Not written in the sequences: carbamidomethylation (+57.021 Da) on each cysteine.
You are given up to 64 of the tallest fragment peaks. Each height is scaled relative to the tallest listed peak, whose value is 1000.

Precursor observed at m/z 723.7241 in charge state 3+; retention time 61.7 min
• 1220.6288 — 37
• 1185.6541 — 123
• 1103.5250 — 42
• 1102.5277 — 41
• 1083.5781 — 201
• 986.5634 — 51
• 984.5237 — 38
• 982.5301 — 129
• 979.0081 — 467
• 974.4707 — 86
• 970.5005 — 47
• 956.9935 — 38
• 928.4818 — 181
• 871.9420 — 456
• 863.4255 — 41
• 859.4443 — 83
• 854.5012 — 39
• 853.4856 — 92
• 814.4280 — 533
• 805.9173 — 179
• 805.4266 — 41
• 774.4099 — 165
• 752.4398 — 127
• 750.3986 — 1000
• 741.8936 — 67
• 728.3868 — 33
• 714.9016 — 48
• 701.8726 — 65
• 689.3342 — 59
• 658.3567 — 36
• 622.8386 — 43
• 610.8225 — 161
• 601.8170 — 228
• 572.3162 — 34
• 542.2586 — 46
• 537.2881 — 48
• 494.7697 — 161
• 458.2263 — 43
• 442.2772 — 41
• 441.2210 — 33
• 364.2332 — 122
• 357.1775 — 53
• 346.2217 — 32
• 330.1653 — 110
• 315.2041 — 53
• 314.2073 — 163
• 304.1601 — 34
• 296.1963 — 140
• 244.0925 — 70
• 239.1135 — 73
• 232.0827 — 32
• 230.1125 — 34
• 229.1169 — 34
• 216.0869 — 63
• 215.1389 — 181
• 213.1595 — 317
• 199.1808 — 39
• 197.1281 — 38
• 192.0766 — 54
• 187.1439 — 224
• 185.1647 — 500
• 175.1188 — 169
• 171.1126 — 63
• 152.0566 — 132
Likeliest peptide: VITLDQPSATAAARPAATSTAR
Confidence in the match: near certain, 99%
Competing matches: none
Monoisotopic mass: 2168.1549 Da; Bond coverage: 11 of 21; Protein: Sporulation related protein (SPO2925, Q5LPC3); Residues: 98-119; Observed mass: 2168.150 Da; Residues the ladder does not order: V1-I2, A11-R14, P15-A21
Marked peaks: {"175.12": "y1", "185.16": "a2", "187.14": "internal IT-CO", "197.13": "internal IT-H2O", "213.16": "b2", "215.14": "internal IT", "229.12": "internal LD", "244.09": "internal DQ", "296.20": "b3-H2O", "314.21": "b3", "330.17": "internal TLD", "357.18": "internal LDQ", "458.23": "internal TLDQ", "572.32": "y12++", "622.84": "y13++", "658.36": "y14++", "701.87": "y15++", "750.40": "y16++", "774.41": "y8", "805.43": "y17-H2O++", "805.92": "y17-NH3++", "814.43": "y17++", "863.43": "y18-NH3++", "871.94": "y18++", "928.48": "y19++", "970.50": "y20-NH3++", "979.01": "y20++", "984.52": "y10-NH3"}

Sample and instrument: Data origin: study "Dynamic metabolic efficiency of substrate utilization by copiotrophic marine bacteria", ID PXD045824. Species listed for the study: Alteromonas macleodii and Ruegeria pomeroyi DSS-3. Sample conditions: strain: DSS-3; material: cells; medium: glucose + acetate. Proteins were cut into peptides with trypsin. What were the spectra measured on? Orbitrap Fusion.